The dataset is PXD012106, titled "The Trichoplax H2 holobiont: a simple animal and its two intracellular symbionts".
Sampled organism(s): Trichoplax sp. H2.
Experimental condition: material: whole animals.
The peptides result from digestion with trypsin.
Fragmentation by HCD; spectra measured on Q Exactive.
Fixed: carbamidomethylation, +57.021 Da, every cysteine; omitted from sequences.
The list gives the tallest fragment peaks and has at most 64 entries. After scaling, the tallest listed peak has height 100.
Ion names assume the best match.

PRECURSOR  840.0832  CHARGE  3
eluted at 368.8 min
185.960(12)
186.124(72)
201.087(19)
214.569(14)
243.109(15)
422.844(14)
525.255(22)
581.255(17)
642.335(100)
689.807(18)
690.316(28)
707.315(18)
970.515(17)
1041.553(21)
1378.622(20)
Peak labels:
642.335	y5+
970.515	y8+ +NTL
1041.553	y9+ +A
201.087	b2+ +AE
1378.622	b13+
689.807	b13++
243.109	int NQ
Possible peptides:
1. AEPSEHTIAANQEVANTLPFHNK (0.60)
Neutral mass: 2517.228 Da